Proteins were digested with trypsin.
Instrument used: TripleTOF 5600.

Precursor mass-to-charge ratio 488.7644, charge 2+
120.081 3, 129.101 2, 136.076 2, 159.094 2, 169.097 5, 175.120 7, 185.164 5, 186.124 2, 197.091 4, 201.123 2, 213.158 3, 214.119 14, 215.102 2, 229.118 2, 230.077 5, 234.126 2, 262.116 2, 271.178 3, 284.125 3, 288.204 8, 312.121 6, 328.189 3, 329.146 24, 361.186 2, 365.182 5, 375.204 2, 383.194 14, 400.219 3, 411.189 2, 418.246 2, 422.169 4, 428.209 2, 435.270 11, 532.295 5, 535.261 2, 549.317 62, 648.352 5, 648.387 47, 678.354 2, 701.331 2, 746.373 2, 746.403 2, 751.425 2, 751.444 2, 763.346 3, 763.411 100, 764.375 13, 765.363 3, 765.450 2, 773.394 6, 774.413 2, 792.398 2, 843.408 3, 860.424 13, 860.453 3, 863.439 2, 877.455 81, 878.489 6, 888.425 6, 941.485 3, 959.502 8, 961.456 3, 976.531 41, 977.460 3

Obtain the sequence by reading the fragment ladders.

With m/z 488.7644 and charge 2+, the precursor has a neutral mass of 975.514 Da.

y ions, from the C-terminus, starting at water plus a proton (19.018):
y1 175.120: +156.102 = R
y2 288.204: +113.084 = L/I
y3 435.270: +147.066 = F
y4 549.317: +114.047 = N
y5 648.387: +99.070 = V
y6 763.411: +115.024 = D
y7 877.455: +114.044 = N
End of the y ladder to MH+: 99.07 = V

b series, N-terminal end first, starting from the mass of a proton (1.007):
b2 214.119: +213.112 = perhaps G + R, or N + V (order unknown)
b3 329.146: +115.027 = D
b4 428.209: +99.063 = V

Peptide matched to the spectrum: VNDVNFLR, computed mass 975.514 Da. Note that the steps do not separate L from I.

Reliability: confident
Explained peaks: 120.081 is immonium F, 175.120 is y1, 186.124 is a2, 197.091 is b2-NH3, 214.119 is b2, 215.102 is int(DV), 230.077 is int(ND), 271.178 is y2-NH3, 288.204 is y2, 312.121 is b3-NH3, 329.146 is b3, 361.186 is int(VNF), 375.204 is int(NFL), 400.219 is a4, 411.189 is b4-NH3, 418.246 is y3-NH3, 428.209 is b4, 435.270 is y3, 532.295 is y4-NH3, 549.317 is y4, 648.387 is y5, 746.373 is y6-NH3, 763.411 is y6, 860.424 is y7-NH3, 877.455 is y7